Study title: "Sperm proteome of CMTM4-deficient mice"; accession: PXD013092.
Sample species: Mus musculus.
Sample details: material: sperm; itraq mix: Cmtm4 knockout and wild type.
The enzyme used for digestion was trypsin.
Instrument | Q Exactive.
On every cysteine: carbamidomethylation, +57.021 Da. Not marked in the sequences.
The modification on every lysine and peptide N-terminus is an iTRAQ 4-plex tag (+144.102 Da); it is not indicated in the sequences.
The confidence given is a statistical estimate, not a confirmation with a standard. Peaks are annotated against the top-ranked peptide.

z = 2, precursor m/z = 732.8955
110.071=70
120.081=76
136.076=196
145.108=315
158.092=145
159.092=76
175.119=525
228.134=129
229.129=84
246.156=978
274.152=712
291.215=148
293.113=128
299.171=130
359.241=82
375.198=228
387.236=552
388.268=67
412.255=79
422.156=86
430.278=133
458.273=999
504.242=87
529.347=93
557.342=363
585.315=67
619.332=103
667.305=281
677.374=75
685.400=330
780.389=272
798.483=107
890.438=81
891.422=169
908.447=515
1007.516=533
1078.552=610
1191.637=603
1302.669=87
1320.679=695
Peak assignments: [(175.119, "y1"), (246.156, "y2"), (375.198, "y3"), (504.242, "y4"), (667.305, "y5"), (780.389, "y6"), (908.447, "y7"), (1007.516, "y8"), (1078.552, "y9"), (1191.637, "y10"), (274.152, "b1"), (387.236, "b2"), (458.273, "b3"), (557.342, "b4"), (685.400, "b5"), (798.483, "b6"), (158.092, "y1-NH3"), (229.129, "y2-NH3"), (890.438, "y7-H2O"), (891.422, "y7-NH3"), (359.241, "a2"), (430.278, "a3"), (529.347, "a4"), (228.134, "internal-VQ"), (293.113, "internal-YE"), (299.171, "internal-AVQ"), (412.255, "internal-LAVQ"), (422.156, "internal-YEE"), (136.076, "imm. Y"), (145.108, "tag ion")]
Best candidate: ELAVQIYEEAR, probability 99%
Theoretical neutral mass: 1463.7742 Da | Error: +1.5 ppm | Intensity explained: 87% | Bond coverage: 10 of 10 | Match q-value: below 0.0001 | Measured neutral mass: 1463.776 Da